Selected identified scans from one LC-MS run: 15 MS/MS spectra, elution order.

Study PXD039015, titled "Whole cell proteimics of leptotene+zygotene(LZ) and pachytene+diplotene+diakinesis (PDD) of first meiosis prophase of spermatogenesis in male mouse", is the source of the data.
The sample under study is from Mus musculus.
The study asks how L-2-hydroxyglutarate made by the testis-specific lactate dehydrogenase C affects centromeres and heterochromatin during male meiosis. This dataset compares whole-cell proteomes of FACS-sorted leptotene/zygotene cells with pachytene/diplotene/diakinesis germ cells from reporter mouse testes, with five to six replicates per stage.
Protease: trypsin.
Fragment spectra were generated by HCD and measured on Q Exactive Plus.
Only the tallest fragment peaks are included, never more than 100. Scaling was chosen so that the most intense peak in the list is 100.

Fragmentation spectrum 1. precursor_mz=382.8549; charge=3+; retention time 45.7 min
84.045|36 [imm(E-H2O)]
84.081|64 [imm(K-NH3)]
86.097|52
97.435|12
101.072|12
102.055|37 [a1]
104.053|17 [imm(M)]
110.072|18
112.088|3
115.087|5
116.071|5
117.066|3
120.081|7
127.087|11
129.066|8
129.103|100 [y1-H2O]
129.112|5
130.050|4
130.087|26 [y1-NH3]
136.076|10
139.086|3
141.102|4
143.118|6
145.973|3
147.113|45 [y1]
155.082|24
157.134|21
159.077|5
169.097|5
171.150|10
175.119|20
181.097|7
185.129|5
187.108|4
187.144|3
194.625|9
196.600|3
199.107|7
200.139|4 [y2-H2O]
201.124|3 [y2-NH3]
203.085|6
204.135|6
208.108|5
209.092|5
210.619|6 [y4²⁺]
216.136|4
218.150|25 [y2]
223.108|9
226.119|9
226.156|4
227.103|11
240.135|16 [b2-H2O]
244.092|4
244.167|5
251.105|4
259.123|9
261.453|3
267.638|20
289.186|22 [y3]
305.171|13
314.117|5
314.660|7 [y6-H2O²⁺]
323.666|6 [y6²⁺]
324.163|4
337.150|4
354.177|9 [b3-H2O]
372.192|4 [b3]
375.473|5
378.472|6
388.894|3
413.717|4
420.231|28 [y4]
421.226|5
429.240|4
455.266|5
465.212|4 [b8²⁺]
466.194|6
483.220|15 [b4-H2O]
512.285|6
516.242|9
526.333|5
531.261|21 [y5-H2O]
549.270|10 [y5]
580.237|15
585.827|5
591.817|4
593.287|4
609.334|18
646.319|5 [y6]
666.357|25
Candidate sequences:
- EKNEPEMAAK	99%
Bonds covered: 7 of 9; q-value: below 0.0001; Organism: Mus musculus

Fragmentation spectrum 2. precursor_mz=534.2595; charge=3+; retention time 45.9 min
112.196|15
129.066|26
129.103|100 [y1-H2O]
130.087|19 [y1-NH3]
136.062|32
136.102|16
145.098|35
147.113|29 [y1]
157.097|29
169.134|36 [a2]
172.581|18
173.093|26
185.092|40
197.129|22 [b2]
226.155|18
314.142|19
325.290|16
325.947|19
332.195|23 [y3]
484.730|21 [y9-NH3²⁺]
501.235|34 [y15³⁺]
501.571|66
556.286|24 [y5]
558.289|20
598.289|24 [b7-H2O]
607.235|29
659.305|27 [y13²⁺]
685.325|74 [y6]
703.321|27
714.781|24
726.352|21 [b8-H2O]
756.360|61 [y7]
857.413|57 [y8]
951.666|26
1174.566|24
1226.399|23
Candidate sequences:
- VPSSGSTQTAESHQGK	99%
Bonds covered: 9 of 15; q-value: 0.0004

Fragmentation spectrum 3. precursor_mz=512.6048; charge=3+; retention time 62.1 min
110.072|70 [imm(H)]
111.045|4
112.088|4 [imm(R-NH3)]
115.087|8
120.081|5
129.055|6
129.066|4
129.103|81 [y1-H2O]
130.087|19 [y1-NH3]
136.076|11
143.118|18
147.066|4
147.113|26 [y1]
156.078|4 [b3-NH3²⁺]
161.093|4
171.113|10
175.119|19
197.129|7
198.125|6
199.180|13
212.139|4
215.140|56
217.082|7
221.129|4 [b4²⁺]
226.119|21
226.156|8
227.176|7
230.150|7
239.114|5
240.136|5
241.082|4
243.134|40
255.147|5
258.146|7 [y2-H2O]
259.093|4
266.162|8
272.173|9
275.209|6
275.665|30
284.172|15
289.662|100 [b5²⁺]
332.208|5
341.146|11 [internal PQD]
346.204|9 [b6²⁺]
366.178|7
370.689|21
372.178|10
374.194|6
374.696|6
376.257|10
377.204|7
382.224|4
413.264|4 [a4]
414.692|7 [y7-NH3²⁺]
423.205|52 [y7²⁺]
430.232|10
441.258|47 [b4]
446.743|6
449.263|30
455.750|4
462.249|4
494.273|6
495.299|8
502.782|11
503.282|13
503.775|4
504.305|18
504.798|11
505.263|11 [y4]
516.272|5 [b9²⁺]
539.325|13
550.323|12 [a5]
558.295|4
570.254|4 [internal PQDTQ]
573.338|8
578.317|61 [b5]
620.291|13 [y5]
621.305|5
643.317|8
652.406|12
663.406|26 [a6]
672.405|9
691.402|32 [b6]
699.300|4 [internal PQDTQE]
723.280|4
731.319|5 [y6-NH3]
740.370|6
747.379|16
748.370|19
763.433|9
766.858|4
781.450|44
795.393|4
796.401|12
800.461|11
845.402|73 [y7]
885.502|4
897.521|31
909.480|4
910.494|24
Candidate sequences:
- RNGLHLPQDTQEK	99%
Bonds covered: 6 of 12; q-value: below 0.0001; Organism: Mus musculus

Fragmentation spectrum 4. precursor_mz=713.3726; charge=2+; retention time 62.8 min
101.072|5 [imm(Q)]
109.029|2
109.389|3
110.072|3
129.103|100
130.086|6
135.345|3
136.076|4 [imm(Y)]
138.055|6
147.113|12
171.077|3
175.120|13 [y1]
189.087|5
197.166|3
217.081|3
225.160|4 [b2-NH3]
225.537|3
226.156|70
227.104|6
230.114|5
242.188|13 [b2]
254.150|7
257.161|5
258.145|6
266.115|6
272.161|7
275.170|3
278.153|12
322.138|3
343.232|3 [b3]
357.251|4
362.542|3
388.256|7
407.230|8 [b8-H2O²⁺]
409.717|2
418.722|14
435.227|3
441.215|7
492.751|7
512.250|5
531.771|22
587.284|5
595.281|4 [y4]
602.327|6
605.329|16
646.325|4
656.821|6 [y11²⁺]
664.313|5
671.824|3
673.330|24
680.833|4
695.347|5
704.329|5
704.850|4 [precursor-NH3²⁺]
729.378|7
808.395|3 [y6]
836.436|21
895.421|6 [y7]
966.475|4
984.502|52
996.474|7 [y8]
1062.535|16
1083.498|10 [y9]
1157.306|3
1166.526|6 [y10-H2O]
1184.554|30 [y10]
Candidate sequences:
- LKTSTSNVEQYR	99%
Bonds covered: 8 of 11; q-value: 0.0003; Organism: Mus musculus

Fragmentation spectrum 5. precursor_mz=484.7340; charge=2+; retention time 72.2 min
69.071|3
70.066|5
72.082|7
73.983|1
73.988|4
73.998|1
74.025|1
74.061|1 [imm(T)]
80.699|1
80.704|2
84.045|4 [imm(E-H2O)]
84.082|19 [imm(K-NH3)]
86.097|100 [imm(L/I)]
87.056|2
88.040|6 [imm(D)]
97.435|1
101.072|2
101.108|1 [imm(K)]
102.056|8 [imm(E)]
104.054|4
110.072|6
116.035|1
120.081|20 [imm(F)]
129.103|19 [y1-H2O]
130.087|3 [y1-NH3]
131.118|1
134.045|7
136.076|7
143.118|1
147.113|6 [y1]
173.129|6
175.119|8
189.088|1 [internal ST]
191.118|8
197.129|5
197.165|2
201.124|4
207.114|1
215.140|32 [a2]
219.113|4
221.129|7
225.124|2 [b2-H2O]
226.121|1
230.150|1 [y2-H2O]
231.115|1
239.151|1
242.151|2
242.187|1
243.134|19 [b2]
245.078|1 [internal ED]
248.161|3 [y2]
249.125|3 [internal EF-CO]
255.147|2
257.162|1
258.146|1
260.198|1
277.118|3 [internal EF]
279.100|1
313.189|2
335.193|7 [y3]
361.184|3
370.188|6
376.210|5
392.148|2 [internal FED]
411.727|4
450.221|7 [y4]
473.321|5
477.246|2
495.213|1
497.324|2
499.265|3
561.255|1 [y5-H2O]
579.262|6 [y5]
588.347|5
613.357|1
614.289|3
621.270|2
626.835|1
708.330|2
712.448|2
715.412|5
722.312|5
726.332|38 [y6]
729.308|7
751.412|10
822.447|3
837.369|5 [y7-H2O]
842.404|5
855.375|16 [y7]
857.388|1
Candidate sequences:
- IEFEDSTK	99%
Bonds covered: 7 of 7; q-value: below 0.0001; Organism: Mus musculus

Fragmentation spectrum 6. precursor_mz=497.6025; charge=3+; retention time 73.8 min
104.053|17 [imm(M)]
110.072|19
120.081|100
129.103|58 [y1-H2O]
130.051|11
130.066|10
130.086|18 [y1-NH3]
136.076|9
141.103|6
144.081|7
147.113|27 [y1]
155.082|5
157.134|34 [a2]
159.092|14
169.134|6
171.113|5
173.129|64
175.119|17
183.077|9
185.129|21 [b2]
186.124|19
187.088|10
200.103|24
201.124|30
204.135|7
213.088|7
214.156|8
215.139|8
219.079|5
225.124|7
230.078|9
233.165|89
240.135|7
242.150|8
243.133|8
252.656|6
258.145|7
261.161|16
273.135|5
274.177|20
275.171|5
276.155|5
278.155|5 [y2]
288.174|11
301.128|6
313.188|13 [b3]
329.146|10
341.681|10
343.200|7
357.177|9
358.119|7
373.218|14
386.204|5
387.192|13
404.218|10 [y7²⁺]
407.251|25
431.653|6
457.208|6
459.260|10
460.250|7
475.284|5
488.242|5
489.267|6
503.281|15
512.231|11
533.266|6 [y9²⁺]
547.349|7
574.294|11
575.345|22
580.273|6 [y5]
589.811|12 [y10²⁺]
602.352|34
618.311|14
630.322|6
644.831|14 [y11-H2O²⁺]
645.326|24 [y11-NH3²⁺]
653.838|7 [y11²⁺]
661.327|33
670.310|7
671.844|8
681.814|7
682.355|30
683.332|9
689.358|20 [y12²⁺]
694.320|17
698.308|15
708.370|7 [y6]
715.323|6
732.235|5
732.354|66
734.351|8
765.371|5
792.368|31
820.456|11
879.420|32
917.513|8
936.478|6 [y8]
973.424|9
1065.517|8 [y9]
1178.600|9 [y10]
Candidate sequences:
- IAQLEEVKQSSMK	99%
Bonds covered: 10 of 12; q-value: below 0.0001; Organism: Mus musculus

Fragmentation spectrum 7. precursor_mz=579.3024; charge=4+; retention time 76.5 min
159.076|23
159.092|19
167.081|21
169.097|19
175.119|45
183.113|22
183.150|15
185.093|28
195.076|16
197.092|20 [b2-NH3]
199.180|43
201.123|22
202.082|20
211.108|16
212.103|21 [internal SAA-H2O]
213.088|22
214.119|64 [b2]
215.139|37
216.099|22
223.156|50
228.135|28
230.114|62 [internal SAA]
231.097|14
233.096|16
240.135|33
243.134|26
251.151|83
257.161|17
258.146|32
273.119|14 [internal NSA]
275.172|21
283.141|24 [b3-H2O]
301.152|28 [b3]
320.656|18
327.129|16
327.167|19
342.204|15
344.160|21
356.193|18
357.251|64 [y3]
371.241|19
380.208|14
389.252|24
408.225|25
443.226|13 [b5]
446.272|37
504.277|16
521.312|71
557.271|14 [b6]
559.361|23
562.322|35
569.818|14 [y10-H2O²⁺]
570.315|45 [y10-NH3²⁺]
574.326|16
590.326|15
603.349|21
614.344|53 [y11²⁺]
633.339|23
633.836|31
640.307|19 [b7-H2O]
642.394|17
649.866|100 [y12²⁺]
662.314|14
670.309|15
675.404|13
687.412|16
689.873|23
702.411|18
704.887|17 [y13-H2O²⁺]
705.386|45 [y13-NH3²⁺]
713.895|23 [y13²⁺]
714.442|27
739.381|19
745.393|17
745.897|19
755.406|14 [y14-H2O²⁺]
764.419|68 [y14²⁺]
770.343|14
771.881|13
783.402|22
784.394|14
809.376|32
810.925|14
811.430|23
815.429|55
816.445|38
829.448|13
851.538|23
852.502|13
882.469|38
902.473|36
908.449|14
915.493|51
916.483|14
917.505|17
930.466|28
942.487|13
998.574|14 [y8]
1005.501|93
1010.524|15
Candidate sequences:
- VNSAANTETQAASAFHTQKPLK	99%
Bonds covered: 10 of 21; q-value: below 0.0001; Organism: Mus musculus

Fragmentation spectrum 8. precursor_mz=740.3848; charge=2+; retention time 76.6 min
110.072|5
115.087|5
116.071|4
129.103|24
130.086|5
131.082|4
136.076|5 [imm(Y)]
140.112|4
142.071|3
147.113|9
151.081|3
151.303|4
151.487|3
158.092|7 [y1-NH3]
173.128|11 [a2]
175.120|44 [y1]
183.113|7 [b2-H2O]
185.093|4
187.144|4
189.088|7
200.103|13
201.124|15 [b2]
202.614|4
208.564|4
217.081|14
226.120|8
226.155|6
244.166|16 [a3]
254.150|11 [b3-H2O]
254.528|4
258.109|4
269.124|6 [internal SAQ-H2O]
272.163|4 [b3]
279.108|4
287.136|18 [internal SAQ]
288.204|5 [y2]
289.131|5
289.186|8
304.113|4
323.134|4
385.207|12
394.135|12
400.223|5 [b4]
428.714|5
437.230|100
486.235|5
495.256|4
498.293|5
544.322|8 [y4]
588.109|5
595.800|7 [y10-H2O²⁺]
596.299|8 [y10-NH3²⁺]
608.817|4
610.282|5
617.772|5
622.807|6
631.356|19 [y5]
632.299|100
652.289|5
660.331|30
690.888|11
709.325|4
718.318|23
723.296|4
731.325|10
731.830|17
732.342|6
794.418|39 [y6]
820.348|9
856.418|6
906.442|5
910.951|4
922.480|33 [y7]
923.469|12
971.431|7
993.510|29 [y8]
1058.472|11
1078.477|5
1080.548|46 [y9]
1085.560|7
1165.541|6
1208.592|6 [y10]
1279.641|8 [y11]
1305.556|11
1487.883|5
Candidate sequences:
- LSAQSAQYSQQLR	99%
Bonds covered: 10 of 12; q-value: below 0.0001; Organism: Mus musculus

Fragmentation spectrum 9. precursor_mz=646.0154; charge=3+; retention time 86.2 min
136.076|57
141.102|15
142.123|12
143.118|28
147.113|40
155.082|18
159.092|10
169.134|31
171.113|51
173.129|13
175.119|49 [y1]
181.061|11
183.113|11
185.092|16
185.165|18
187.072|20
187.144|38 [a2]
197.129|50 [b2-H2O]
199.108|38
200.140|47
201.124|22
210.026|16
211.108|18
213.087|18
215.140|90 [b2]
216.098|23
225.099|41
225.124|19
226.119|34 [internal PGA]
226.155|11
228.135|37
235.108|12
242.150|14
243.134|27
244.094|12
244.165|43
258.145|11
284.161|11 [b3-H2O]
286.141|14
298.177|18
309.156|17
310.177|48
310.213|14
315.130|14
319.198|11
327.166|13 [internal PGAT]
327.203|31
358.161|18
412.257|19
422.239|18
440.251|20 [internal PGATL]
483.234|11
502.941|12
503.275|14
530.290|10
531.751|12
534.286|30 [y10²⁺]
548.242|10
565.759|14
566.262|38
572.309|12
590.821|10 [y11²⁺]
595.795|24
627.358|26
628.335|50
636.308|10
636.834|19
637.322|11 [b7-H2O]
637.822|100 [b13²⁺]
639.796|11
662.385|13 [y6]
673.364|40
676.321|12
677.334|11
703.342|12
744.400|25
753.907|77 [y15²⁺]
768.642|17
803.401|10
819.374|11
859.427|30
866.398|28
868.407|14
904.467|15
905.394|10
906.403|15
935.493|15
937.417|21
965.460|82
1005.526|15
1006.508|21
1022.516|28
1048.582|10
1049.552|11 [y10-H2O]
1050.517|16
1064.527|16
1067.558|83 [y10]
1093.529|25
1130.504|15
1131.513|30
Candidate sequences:
- LTSQPGATLPNGHSSLSLR	90%
Bonds covered: 6 of 18; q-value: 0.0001; Organism: Mus musculus

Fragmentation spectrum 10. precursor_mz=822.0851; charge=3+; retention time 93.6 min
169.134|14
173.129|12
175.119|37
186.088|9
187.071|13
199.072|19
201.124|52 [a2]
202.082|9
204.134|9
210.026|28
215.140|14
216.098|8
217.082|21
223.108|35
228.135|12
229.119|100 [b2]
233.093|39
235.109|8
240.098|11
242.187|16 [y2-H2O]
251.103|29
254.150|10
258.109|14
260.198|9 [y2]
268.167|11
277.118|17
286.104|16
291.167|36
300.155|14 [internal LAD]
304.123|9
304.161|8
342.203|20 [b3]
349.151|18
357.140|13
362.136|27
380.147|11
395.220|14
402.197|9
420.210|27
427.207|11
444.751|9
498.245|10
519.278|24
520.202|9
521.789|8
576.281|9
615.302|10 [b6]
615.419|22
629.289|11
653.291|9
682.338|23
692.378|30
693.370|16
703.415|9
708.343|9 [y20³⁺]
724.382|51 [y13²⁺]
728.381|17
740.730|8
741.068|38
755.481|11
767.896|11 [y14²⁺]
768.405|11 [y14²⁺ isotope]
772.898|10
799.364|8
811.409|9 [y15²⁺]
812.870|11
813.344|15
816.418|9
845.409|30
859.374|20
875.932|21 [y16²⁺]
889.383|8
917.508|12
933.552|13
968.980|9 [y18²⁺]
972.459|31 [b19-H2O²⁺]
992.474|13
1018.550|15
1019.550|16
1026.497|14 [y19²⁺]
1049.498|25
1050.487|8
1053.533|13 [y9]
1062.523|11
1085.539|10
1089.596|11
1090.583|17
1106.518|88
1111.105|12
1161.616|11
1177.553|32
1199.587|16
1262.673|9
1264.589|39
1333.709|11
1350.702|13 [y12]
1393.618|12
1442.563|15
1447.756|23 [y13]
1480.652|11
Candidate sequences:
- VELADSVESSPPSITHSPQNELK	99%
Bonds covered: 12 of 22; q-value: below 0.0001; Organism: Mus musculus
Likely co-fragmented peptide: YSESAGGFYYVESGK, charge 2, m/z 822.37; its peaks: y2 204.134, b2 251.103, y3 291.167, b3 380.147, y4 420.210, y5 519.278, y6 682.338, y7 845.409, y8 992.474, y9 1049.498, y10 1106.518, y11 1177.553, y12 1264.589, y14 1480.652

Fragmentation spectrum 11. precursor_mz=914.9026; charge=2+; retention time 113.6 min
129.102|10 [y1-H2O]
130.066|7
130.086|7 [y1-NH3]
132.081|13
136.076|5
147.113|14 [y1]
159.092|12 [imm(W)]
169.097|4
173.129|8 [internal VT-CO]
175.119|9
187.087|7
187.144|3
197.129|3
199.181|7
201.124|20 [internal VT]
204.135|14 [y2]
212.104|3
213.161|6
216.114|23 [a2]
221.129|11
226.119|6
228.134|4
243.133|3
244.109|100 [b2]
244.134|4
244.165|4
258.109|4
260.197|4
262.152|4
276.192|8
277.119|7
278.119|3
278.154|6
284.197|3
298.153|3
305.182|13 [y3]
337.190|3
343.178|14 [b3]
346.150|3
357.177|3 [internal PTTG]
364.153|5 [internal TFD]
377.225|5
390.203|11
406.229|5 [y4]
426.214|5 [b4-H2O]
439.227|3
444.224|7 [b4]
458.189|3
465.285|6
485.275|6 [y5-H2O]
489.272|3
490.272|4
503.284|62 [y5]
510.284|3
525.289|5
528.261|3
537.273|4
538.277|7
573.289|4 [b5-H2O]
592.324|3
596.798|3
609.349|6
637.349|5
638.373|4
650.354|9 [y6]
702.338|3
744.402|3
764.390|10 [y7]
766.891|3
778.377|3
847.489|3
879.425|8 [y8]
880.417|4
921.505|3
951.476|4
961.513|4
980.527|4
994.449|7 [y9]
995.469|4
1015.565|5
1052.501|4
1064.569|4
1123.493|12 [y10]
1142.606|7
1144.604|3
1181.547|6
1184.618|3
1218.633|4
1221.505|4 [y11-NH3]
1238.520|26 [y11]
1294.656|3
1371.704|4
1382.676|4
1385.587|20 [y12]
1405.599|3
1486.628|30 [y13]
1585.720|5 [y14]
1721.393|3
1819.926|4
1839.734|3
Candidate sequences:
- GWVTFDEDDNFPTTGK	90%
Bonds covered: 14 of 15; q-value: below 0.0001; Organism: Mus musculus

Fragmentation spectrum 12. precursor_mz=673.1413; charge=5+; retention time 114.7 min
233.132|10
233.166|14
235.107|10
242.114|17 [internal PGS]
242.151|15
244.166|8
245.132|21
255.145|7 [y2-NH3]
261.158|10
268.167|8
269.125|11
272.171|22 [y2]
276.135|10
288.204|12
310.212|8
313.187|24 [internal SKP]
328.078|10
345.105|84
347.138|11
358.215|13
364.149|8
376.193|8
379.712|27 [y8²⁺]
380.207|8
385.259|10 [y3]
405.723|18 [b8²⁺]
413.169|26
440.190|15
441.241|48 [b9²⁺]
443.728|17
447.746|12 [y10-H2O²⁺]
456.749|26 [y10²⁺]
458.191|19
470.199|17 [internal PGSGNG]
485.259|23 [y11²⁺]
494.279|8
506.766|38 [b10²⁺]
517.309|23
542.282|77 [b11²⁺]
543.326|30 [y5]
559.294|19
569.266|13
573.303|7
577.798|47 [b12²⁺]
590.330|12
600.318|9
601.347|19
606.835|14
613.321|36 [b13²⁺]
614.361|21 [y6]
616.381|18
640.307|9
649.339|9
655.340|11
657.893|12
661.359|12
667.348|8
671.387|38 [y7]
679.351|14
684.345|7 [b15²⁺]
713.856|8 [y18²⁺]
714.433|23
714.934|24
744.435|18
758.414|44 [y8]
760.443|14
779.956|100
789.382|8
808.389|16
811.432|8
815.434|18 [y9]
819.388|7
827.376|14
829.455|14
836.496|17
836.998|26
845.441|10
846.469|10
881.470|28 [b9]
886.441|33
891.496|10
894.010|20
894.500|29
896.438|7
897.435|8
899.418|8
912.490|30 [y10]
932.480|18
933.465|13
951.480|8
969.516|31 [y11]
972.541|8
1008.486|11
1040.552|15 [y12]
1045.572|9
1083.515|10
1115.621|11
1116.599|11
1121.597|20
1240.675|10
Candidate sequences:
- [+42.0106]-AASKPIEAAMAAAAAPGSGNGVGGGGGTAGPGSGAGTLPR	90%
Bonds covered: 18 of 39; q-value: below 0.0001

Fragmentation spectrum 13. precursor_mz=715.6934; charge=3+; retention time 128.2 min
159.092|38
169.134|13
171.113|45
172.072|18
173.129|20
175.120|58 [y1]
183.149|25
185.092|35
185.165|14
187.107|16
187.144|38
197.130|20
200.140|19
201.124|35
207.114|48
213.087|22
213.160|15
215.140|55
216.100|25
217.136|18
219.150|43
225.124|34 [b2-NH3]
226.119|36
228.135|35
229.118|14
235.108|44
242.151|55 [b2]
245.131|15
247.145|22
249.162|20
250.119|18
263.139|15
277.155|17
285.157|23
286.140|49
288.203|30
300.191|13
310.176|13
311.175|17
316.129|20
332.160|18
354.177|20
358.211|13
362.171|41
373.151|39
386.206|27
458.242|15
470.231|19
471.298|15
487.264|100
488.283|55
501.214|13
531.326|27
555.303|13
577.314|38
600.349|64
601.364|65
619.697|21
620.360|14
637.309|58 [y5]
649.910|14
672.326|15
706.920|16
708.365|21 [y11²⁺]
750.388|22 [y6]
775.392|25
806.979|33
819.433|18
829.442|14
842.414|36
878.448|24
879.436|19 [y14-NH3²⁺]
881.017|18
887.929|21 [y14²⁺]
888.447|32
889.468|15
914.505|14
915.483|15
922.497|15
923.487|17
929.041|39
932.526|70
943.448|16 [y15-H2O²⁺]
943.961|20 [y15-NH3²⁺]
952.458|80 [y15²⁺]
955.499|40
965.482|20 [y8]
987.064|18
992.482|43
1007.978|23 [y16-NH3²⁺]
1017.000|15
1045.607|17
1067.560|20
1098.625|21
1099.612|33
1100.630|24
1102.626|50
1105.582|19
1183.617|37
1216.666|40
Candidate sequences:
- LQEMIDRFFTNISNFNR	90%
Bonds covered: 7 of 16; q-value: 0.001; Organism: Mus musculus
Likely co-fragmented peptide: GIDVQQVSLVINYDLPTNR, charge 3, m/z 715.39; its peaks: b2 171.113, b3 286.140, y4 487.264, y5 600.349, y8 992.482

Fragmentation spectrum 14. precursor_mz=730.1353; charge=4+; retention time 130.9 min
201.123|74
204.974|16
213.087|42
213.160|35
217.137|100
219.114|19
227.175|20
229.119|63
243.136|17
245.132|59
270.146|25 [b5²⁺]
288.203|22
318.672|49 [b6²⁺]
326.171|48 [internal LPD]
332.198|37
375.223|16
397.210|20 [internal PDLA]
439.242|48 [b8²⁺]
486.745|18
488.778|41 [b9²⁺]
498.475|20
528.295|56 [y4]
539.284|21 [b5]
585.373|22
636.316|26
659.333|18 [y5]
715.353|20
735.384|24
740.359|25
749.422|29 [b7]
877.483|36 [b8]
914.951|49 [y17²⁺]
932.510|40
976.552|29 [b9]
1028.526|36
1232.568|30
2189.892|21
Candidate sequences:
- KTDPPPLQVLPDLASSAEQSLAMPFHK	90%
Bonds covered: 8 of 26; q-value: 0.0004

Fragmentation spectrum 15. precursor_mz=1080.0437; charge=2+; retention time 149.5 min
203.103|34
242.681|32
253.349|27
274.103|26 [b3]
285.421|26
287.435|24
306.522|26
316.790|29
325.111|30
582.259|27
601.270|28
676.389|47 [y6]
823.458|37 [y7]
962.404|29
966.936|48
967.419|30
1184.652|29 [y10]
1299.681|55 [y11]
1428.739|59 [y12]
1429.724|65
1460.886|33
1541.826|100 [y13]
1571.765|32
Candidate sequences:
- TDGSTGVLEDTIFFTLDSLK	90%
Bonds covered: 7 of 19; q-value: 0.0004; Organism: Mus musculus